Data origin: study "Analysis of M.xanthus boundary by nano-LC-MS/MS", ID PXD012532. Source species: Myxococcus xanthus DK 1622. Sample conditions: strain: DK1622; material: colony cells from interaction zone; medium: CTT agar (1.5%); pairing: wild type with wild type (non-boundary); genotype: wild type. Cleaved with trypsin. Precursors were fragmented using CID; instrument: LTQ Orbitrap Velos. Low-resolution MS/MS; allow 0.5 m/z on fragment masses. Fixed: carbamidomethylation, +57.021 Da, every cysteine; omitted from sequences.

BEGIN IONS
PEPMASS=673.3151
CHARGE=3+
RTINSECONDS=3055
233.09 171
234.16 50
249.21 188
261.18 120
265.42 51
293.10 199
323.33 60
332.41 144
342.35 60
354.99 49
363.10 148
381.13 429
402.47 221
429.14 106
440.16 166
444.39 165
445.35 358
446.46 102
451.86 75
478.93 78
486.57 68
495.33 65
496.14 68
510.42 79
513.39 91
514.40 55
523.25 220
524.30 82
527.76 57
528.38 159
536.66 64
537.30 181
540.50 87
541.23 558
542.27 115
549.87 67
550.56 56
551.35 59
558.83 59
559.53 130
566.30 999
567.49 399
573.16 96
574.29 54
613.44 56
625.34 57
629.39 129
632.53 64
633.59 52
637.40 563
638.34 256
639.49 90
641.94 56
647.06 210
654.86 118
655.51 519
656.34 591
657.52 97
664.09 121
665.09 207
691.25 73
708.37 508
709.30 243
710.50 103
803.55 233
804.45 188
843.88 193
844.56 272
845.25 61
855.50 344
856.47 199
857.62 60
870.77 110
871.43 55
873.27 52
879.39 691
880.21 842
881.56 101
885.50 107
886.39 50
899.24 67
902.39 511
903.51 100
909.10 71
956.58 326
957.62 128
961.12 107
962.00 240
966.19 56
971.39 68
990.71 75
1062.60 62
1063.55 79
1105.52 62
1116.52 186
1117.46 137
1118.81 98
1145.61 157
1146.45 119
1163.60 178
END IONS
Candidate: PYAGGNNEVCTFAAPQHGK
Match probability: 99%
Mods: only the fixed ones | Error: +6.1 ppm | Explained intensity: 42% | Bonds covered: 10 of 18 | Source protein: Matrix-associated zinc metalloprotease FibA (fibA, Q1CZD2) | Position in protein: 589-607 | Protein's organism: Myxococcus xanthus | Order not shown by the fragments: G4-E8, P15-K19
Fragment matches: {"y5+": 566.30, "y17++": 879.39, "y6+": 637.40, "b9+": 902.39, "y7+": 708.37, "y5+ 13C": 567.49, "y8+": 855.50, "y9+": 956.58, "y6+ 13C": 638.34, "y7+ 13C": 709.30, "b8+": 803.55, "b12-H2O++": 647.06, "y8+ 13C": 856.47, "y16++": 843.88, "y10+": 1116.52, "b11+": 1163.60, "a2+": 233.09, "b3+": 332.41, "y10+ 13C": 1117.46, "y9+ 13C": 957.62, "b2+": 261.18, "y18++": 961.12, "b9+ 13C": 903.51, "y9++": 478.93, "b9++": 451.86, "b10+": 1062.60, "y3-H2O+": 323.33, "y10++": 558.83}